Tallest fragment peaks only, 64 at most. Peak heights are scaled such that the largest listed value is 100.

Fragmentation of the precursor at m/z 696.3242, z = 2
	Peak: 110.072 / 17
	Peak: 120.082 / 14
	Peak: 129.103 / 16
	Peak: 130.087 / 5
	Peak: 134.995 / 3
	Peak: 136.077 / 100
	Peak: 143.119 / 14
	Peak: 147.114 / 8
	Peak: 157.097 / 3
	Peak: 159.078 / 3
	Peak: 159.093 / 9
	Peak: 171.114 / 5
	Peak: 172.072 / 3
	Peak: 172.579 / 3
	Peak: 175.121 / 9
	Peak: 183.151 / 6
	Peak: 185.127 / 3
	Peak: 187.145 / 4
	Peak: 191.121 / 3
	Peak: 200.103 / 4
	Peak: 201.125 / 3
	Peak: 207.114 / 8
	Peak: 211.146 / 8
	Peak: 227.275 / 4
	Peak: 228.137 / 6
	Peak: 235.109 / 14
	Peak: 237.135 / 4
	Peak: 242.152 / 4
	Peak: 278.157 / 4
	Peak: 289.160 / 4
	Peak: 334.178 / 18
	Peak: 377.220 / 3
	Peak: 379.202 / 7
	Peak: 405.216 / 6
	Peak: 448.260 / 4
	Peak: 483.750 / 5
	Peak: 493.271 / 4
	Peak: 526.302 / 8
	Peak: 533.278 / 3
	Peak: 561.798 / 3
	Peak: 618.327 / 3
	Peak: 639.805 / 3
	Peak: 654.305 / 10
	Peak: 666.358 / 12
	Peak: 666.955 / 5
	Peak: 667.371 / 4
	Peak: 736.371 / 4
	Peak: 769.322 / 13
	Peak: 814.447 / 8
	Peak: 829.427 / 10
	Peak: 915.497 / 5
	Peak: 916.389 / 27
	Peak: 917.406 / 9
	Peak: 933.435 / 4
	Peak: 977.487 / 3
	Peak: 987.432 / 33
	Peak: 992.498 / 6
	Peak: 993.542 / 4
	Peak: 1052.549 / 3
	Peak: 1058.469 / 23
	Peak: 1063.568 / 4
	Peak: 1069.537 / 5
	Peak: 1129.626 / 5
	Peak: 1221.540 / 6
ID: GLYAAFDCTATMK [99%]
Molecular formula: C61H94N14O19S2
Theoretical neutral mass: 1390.6261 Da
Precursor mass error: +5.6 ppm
Intensity explained: 60%
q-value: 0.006
Source protein: Pyruvate carboxylase, mitochondrial (PC, P11498)
Protein positions: 843-855
Precursor neutral mass: 1390.634 Da
Ions assigned: Y immonium (136.077); y9 (987.432); y8 (916.389); y10 (1058.469); b3 (334.178); y1-H2O (129.103); a2 (143.119); F immonium (120.082); internal-YA (235.109); y7 (769.322); y6 (654.305); internal-YA-CO (207.114); y1 (147.114); y3 (379.202); b4 (405.216); y11 (1221.540); b2 (171.114); y1-NH3 (130.087); y2 (278.157); y5-H2O (533.278); a4 (377.220)

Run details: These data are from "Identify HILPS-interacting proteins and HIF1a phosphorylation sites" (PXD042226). Species: Homo sapiens. Sample conditions: material: RNA pull-down eluate; treatment: bait: biotinylated sense HILPS RNA. The peptides come from proteins digested with trypsin. Acquisition: HCD on Q Exactive.